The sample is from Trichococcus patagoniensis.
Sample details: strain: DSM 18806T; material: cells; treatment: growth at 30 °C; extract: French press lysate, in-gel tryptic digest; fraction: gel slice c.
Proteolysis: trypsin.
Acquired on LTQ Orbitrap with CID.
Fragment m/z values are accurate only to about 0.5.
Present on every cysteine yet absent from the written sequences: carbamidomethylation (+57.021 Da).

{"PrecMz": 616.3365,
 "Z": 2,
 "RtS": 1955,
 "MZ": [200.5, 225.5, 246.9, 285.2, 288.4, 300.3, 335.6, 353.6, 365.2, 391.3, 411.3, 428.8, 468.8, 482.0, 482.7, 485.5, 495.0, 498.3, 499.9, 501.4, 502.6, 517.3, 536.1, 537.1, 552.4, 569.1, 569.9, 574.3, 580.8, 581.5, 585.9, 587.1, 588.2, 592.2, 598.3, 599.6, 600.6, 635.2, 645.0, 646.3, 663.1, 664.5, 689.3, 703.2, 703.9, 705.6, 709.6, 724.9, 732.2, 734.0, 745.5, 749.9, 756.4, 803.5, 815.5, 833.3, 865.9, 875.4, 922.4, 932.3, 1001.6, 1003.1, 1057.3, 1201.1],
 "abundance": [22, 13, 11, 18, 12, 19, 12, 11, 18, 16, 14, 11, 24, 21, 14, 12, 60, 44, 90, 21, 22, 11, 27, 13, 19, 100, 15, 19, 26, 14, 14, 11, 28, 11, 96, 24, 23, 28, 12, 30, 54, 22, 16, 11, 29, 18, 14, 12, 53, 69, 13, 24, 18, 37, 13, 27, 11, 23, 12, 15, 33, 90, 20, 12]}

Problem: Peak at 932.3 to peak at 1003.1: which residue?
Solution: Gap of 70.8 observed, consistent with residue mass 71.0 for alanine (A).

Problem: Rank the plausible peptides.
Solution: VEAEAYAPLLR
ID confidence: 0.99

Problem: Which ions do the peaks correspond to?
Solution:
y4 498.3
y5 569.1
y5^2 285.2
y6 732.2
y7 803.5
y8 932.3
y9 1003.1
b4 428.8
b5 499.9
b6 663.1
b7 734.0
b10 1057.3
b5-H2O 482.0
b6-H2O 645.0
y5 M+1 569.9

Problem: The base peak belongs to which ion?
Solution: Peak m/z 569.1 -> y5: the last 5 residues (APLLR), charge 1+.